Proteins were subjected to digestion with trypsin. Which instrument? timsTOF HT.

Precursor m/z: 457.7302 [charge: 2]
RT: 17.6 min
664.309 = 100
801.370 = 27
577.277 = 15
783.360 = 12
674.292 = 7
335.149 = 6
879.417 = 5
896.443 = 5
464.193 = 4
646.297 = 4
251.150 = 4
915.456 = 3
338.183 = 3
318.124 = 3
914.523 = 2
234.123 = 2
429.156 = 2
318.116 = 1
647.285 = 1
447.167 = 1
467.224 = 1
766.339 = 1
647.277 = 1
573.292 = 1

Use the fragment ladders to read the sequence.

For precursor m/z 457.7302 and charge 2+: neutral mass 913.446 Da.

y series | from C-terminus | start H2O + H+ (19.018):
y2 335.149: +316.131 = tentatively C(+57.02) + R, order unknown
y3 464.193: +129.044 = E
y4 577.277: +113.084 = L/I
y5 664.309: +87.032 = S
y6 801.370: +137.061 = H
What is left from the last y ion to MH+: 113.08 = L/I

Series: b; read from: N-terminus; start: a proton (1.007):
b2 251.150: +250.143 = tentatively H + L/I, order unknown
b3 338.183: +87.033 = S

Sequence with mass gaps: LHSLE[316.131 Da]. L is written for L/I.

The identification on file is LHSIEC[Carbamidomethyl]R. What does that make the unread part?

316.131 Da is C[Carbamidomethyl]R, whose residues add up to 316.132.
Calculated mass 913.444 Da; observed 913.446 Da.

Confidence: very strong
Assigned peaks: y5 at 664.309; y6 at 801.370; y4 at 577.277; y6-H2O at 783.360; y2 at 335.149; y3 at 464.193; y5-H2O at 646.297; b2 at 251.150; b3 at 338.183; y2-NH3 at 318.124; y5-NH3 at 647.285; y3-NH3 at 447.167; HSIE internal at 467.224